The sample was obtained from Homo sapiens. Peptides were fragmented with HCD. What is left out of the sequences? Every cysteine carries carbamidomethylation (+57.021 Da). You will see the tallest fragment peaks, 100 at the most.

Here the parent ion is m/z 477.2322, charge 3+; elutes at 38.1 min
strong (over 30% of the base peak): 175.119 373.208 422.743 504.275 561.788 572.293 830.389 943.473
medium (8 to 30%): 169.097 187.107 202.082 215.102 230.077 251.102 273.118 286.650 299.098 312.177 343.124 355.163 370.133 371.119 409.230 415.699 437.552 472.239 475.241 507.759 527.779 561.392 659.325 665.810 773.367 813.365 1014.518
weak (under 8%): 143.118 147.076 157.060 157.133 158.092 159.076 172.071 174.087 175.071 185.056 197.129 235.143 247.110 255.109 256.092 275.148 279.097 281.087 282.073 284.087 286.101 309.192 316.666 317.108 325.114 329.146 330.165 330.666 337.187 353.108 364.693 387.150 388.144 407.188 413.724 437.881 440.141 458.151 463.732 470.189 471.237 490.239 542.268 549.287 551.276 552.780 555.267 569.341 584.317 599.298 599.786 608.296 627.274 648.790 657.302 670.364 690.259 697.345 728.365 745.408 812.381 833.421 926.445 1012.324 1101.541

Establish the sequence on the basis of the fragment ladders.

The uncharged mass of the precursor at m/z 477.2322 (3+) is 1428.675 Da.

We read the y series from the C-terminus, starting from water plus a proton (19.018):
y1 175.119: +156.101 = R
y2 312.177: +137.058 = H
y3 475.241: +163.064 = Y
y4 572.293: +97.052 = P
y5 659.325: +87.032 = S
y6 773.367: +114.042 = N
y7 830.389: +57.022 = G
y8 943.473: +113.084 = L/I
y9 1014.518: +71.045 = A
y10 1101.541: +87.023 = S
Between the last y ion and the whole peptide (MH+): 328.14 = an unresolved gap

b-ion ladder, read starting at the N-terminus, from a single proton (1.007):
b2 215.102: +214.095 = a gap that fits D + V (order open)
b3 329.146: +114.044 = N

Reading, N- to C-terminus: <gap 214.095>NSALGNSPYHR (unresolved stretches are given as masses). Mass does not tell L from I, so L stands for either.

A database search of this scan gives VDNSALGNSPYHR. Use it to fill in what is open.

VD accounts for the 214.095 gap (calc. 214.095).
Whole peptide: calculated 1428.675 Da, measured 1428.675.

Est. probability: 99%
Peak annotations:
| m/z | ion |
|---|---|
| 175.119 | y(1)+ +R |
| 312.177 | y(2)+ +H |
| 475.241 | y(3)+ +Y |
| 572.293 | y(4)+ +P |
| 286.650 | y(4)++ |
| 659.325 | y(5)+ +S |
| 330.165 | y(5)++ |
| 773.367 | y(6)+ +N |
| 830.389 | y(7)+ +G |
| 415.699 | y(7)++ |
| 943.473 | y(8)+ +L |
| 472.239 | y(8)++ |
| 1014.518 | y(9)+ +A |
| 507.759 | y(9)++ |
| 1101.541 | y(10)+ +S |
| 551.276 | y(10)++ |
| 608.296 | y(11)++ +N |
| 665.810 | y(12)++ +D |
| 215.102 | b(2)+ +VD |
| 329.146 | b(3)+ +N |
| 158.092 | y(1)-NH3+ |
| 555.267 | y(4)-NH3+ |
| 812.381 | y(7)-H2O+ |
| 813.365 | y(7)-NH3+ |
| 407.188 | y(7)-NH3++ |
| 926.445 | y(8)-NH3+ |
| 463.732 | y(8)-NH3++ |
| 542.268 | y(10)-H2O++ |
| 599.786 | y(11)-NH3++ |
| 657.302 | y(12)-NH3++ |
| 470.189 | b(5)-NH3+ |
| 187.107 | a(2)+ |
| 159.076 | internal SA |
| 172.071 | internal GN |
| 174.087 | internal NS-CO |
| 202.082 | internal NS |
| 230.077 | internal DN |
| 255.109 | internal NSA-H2O |
| 273.118 | internal NSA |
| 299.098 | internal DNS-H2O |
| 317.108 | internal DNS |
| 388.144 | internal DNSA |